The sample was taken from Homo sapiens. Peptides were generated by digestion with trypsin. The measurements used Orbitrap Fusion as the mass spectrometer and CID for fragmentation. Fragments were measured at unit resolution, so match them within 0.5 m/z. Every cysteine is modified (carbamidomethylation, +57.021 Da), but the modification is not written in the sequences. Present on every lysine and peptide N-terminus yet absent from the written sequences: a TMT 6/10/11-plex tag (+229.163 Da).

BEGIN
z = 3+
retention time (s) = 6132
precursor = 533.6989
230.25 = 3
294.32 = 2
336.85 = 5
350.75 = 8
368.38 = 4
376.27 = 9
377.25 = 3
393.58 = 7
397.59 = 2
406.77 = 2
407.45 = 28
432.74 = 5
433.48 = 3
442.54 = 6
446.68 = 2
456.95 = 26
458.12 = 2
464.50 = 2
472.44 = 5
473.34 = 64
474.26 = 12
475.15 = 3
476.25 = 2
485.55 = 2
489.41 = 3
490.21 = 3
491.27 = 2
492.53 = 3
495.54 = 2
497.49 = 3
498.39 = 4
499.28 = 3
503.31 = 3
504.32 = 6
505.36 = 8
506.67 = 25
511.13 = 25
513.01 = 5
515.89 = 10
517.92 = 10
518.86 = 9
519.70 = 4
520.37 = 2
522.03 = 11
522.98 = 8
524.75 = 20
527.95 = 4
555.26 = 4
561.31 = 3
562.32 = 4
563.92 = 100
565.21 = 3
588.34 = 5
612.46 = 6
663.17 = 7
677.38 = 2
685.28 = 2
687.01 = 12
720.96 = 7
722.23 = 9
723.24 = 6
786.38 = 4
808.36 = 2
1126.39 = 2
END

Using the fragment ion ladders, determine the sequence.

The precursor, m/z 533.6989 with charge state 3+, has neutral mass 1598.075 Da.

The y ladder begins at 19.018 (water plus a proton) and is read from the C-terminus:
y1 376.27: +357.25 = K(+229.16)
y2 473.34: +97.07 = P
y3 588.34: +115.00 = D
y5 786.38: +198.04 = perhaps P + T, or V + V (order unknown)
From: last y ion; to: whole peptide (MH+); difference: 812.70 = a gap of unknown composition

Reading, N- to C-terminus: [gap 812.70][gap 198.04]DPK (unresolved stretches are given as masses).

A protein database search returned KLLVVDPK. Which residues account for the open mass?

812.70: (tmt)-K(tmt)LL, 812.589 by calculation
198.04: VV, 198.137 by calculation
Whole peptide: calculated 1598.074 Da, measured 1598.075.

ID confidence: confident, 99%
Fragment ions: y1 = 376.27; y1 iso1 = 377.25; b3^2 = 407.45; b4^2 = 456.95; y2 = 473.34; y2 iso1 = 474.26; b5^2 or y7^2 = 506.67; b6^2 = 563.92; y3 = 588.34; b7^2 = 612.46; y5 = 786.38